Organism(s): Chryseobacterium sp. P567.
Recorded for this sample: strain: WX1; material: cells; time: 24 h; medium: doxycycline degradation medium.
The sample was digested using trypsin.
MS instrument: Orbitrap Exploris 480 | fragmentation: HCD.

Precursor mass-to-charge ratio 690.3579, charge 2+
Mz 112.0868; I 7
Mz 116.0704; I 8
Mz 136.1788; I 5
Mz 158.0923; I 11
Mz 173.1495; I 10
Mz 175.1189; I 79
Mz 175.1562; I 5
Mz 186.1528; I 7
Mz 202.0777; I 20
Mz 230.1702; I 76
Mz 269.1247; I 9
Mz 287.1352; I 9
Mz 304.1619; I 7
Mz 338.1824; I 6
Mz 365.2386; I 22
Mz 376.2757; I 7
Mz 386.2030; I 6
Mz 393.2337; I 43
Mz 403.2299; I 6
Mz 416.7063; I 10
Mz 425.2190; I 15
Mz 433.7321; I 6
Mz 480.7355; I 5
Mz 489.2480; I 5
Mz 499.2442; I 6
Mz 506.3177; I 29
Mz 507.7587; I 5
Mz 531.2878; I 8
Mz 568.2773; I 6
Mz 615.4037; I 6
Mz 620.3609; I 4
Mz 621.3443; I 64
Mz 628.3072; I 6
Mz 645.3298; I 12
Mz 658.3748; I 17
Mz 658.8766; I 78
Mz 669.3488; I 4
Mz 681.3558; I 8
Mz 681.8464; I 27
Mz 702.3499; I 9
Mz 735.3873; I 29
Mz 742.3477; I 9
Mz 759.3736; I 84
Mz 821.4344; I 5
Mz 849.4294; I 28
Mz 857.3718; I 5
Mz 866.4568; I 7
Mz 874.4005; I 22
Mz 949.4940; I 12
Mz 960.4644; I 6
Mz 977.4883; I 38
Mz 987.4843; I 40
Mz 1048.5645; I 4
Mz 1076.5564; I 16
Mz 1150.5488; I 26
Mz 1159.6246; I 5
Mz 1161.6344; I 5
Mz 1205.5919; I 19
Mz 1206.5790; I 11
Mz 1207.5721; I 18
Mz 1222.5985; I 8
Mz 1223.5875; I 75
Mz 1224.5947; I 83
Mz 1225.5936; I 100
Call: (tmt)-YLN(deam)NNQVER
Confidence: 0.99
Alternative assignments: none close
Mods: a TMT 6/10/11-plex tag on the N-terminus and deamidation on N3 | Elemental formula: C56[13C]4H95N16[15N]O20 | Theoretical neutral mass: 1378.7044 Da | Backbone bonds with an ion: 8 of 8 | Source protein: TonB-dependent receptor (EU348_07110, A0A411DKR3) | Protein positions: 322-330 | Order taken from the database: none
Fragment assignments:
Mz 112.0868; I 7; id imm(R-NH3)
Mz 116.0704; I 8; id n/a
Mz 136.1788; I 5; id n/a
Mz 158.0923; I 11; id y(1)-NH3
Mz 173.1495; I 10; id n/a
Mz 175.1189; I 79; id y(1)
Mz 175.1562; I 5; id n/a
Mz 186.1528; I 7; id n/a
Mz 202.0777; I 20; id n/a
Mz 230.1702; I 76; id tag ion
Mz 269.1247; I 9; id n/a
Mz 287.1352; I 9; id y(2)-NH3
Mz 304.1619; I 7; id y(2)
Mz 338.1824; I 6; id n/a
Mz 365.2386; I 22; id a(1)
Mz 376.2757; I 7; id n/a
Mz 386.2030; I 6; id y(3)-NH3
Mz 393.2337; I 43; id b(1)
Mz 403.2299; I 6; id y(3)
Mz 416.7063; I 10; id n/a
Mz 425.2190; I 15; id n/a
Mz 433.7321; I 6; id n/a
Mz 480.7355; I 5; id n/a
Mz 489.2480; I 5; id n/a
Mz 499.2442; I 6; id n/a
Mz 506.3177; I 29; id b(2)
Mz 507.7587; I 5; id n/a
Mz 531.2878; I 8; id y(4)
Mz 568.2773; I 6; id n/a
Mz 615.4037; I 6; id n/a
Mz 620.3609; I 4; id n/a
Mz 621.3443; I 64; id b(3)
Mz 628.3072; I 6; id y(5)-NH3
Mz 645.3298; I 12; id y(5)
Mz 658.3748; I 17; id n/a
Mz 658.8766; I 78; id n/a
Mz 669.3488; I 4; id n/a
Mz 681.3558; I 8; id precursor-H2O²⁺
Mz 681.8464; I 27; id precursor-NH3²⁺
Mz 702.3499; I 9; id n/a
Mz 735.3873; I 29; id b(4)
Mz 742.3477; I 9; id y(6)-NH3
Mz 759.3736; I 84; id y(6)
Mz 821.4344; I 5; id a(5)
Mz 849.4294; I 28; id b(5)
Mz 857.3718; I 5; id y(7)-NH3
Mz 866.4568; I 7; id n/a
Mz 874.4005; I 22; id y(7)
Mz 949.4940; I 12; id a(6)
Mz 960.4644; I 6; id b(6)-NH3
Mz 977.4883; I 38; id b(6)
Mz 987.4843; I 40; id y(8)
Mz 1048.5645; I 4; id a(7)
Mz 1076.5564; I 16; id b(7)
Mz 1150.5488; I 26; id n/a
Mz 1159.6246; I 5; id n/a
Mz 1161.6344; I 5; id n/a
Mz 1205.5919; I 19; id b(8)
Mz 1206.5790; I 11; id n/a
Mz 1207.5721; I 18; id n/a
Mz 1222.5985; I 8; id n/a
Mz 1223.5875; I 75; id n/a
Mz 1224.5947; I 83; id n/a
Mz 1225.5936; I 100; id n/a